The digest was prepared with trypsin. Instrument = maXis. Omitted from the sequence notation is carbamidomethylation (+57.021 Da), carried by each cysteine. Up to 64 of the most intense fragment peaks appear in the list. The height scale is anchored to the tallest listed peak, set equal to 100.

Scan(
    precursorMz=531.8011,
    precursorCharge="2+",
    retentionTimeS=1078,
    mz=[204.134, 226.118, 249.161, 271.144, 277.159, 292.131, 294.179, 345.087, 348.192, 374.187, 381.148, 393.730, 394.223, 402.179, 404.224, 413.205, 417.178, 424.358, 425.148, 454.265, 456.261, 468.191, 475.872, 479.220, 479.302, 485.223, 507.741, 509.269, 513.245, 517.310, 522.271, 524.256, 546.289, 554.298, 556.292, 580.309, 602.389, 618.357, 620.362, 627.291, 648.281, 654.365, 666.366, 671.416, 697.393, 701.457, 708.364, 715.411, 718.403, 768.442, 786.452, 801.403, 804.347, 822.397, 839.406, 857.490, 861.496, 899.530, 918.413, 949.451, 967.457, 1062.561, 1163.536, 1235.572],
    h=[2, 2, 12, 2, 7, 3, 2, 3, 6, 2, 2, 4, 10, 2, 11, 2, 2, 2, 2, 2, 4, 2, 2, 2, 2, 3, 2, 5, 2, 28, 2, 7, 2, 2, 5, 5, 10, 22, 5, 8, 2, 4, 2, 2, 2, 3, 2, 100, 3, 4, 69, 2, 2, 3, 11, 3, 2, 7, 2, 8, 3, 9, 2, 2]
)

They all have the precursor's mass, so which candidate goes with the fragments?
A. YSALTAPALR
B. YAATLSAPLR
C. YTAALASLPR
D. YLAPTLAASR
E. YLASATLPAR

Candidate D: YLAPTLAASR.

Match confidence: 99%
Labelled peaks: 249.16 is a2; 277.16 is b2; 348.19 is b3; 393.73 is y8++; 404.22 is y4; 454.27 is internal PTLAA; 517.31 is y5; 546.29 is b5; 618.36 is y6; 697.39 is y7-H2O; 715.41 is y7; 768.44 is y8-H2O; 786.45 is y8; 899.53 is y9